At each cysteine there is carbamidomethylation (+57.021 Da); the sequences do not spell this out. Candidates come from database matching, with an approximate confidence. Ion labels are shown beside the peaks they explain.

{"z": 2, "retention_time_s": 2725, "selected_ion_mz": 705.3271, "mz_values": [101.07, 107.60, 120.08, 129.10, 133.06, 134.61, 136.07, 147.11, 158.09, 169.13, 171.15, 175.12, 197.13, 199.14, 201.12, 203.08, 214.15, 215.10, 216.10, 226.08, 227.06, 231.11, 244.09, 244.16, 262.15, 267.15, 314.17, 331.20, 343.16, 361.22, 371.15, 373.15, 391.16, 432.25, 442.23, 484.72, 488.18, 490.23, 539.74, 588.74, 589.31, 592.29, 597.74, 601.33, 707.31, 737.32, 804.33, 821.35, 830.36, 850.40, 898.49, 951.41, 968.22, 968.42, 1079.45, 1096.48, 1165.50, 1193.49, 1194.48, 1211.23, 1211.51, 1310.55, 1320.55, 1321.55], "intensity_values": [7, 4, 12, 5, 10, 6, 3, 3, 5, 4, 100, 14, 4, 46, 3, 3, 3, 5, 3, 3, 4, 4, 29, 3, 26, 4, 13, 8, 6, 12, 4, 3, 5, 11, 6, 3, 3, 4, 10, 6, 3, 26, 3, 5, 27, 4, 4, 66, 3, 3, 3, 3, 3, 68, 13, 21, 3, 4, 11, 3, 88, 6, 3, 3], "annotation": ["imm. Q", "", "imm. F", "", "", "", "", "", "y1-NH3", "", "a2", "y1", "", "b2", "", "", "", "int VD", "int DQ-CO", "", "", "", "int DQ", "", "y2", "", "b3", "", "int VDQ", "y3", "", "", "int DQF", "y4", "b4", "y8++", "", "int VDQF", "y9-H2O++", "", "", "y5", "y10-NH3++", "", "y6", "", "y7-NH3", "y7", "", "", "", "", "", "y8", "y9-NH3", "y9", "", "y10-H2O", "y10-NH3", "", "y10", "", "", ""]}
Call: VVDQFNDCAVSR
Match probability: 99%
PTMs: only the fixed ones; Elemental formula: C58H92N18O21S; Calculated monoisotopic mass: 1408.6405 Da; Backbone bonds with an ion: 10 of 11; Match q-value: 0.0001; Order not fixed by the main ion series: none

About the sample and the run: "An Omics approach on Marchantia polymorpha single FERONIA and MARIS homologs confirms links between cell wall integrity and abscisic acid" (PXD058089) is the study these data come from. The biological material was derived from Marchantia polymorpha. Proteins were cut into peptides with trypsin. The instrument was Q Exactive Plus, and the fragmentation method was HCD.